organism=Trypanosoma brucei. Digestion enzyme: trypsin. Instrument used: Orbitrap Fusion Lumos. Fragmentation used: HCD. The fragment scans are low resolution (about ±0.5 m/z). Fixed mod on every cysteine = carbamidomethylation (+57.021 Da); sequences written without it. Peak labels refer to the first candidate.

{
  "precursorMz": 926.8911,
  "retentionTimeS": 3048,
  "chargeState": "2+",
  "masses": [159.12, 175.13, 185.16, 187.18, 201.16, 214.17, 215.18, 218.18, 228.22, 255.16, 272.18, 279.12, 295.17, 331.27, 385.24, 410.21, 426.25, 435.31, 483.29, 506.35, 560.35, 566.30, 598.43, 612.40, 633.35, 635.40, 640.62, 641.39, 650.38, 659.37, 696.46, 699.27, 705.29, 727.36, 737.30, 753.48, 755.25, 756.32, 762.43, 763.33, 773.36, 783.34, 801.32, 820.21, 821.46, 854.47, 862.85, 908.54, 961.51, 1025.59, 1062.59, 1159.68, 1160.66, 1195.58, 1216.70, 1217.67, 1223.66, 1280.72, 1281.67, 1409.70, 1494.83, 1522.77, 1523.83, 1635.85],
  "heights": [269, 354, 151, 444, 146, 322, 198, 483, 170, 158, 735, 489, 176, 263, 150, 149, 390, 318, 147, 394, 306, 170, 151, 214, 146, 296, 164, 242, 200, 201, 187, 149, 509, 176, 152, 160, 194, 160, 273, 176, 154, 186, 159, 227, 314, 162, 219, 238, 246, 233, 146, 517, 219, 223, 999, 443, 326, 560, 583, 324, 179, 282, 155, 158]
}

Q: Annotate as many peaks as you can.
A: 175.13 y1 +R | 272.18 y2 +P | 435.31 y3 +Y | 506.35 y4 +A | 635.40 y5 +E | 821.46 y6 +W | 1025.59 y8 +GM[Oxidation] | 1223.66 y10 +PT | 1280.72 y11 +G | 279.12 b2 +YD | 426.25 b3 +F | 727.36 b6 +M[Oxidation]GP | 255.16 y2-NH3 | 699.27 a6 | 612.40 y10^2 or b5-H2O | 159.12 imm(W)

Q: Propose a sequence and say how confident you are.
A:
#1 YDFM[Oxidation]GPTGM[Oxidation]WEAYPR (confident, 99%)

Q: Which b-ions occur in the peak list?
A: b2, b3 and b6.

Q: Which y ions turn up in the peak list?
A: y1, y2, y3, y4, y5, y6, y8, y10 and y11.